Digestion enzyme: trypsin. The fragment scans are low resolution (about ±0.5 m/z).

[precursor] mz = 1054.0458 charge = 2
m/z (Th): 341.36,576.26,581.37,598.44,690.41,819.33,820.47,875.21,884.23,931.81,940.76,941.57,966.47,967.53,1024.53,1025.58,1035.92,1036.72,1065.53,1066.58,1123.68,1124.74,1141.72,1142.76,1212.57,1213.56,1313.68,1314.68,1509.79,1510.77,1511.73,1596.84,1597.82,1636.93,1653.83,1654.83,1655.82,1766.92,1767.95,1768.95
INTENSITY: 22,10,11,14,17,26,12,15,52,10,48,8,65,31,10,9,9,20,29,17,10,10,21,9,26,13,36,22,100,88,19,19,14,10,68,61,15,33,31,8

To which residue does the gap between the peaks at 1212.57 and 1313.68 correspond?
Peak-to-peak difference 101.11; matches threonine (T), residue mass 101.05.

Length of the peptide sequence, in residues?
Residue count: 20.

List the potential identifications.
1. NLIIGSPVTFVFENTGGDAR (prob. 99%)

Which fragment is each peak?
576.26 (y6) | 690.41 (y7) | 819.33 (y8) | 966.47 (y9) | 1065.53 (y10) | 1212.57 (y11) | 1313.68 (y12) | 1509.79 (y14) | 1596.84 (y15) | 1653.83 (y16) | 1766.92 (y17) | 884.23 (y17++) | 940.76 (y18++) | 341.36 (b3) | 598.44 (b6) | 1141.72 (b11) | 875.21 (y17-H2O++) | 581.37 (b6-NH3) | 1024.53 (b10-H2O) | 1123.68 (b11-H2O) | 820.47 (y8 13C) | 967.53 (y9 13C) | 1066.58 (y10 13C) | 1142.76 (b11 13C) | 1213.56 (y11 13C) | 1314.68 (y12 13C) | 1510.77 (y14 13C) | 1597.82 (y15 13C) | 1654.83 (y16 13C) | 1767.95 (y17 13C)

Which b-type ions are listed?
b3, b6 and b11.

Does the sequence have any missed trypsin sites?
Count: 0.

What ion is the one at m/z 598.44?
m/z 598.44 is assigned as b6, that is, the first 6 residues (NLIIGS), charge 1+.

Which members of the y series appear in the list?
y6, y7, y8, y9, y10, y11, y12, y14, y15, y16, y17 and y18.